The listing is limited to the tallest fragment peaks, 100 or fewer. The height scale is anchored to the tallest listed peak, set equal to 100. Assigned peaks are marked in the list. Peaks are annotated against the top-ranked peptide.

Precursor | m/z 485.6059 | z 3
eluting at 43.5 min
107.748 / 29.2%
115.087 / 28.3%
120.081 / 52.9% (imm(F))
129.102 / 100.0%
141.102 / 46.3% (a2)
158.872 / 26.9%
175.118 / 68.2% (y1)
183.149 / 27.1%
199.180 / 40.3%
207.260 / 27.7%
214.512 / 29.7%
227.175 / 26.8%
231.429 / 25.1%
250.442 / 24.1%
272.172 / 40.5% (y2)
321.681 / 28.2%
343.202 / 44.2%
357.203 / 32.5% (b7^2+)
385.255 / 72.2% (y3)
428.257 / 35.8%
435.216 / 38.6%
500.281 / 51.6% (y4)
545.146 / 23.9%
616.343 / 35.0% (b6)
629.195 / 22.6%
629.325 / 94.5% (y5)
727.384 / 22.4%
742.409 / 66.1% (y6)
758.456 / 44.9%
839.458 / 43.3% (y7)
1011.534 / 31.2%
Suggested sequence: APFKTAPLEDLPR
Conf.: firm, 99%
Modifications: none
Calculated mass: 1453.7929 Da
Intensity explained: 47%
Bonds covered: 7 of 12
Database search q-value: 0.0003
From protein: alcohol dehydrogenase (ASPBRDRAFT_58052, A0A1L9UAX2)
Position in protein: 318-330
Measured neutral mass: 1453.796 Da

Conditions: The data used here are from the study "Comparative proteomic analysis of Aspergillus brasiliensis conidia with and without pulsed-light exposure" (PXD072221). Sample organism: Aspergillus brasiliensis CBS 101740. Proteins were subjected to digestion with trypsin. Data were collected on Q Exactive HF.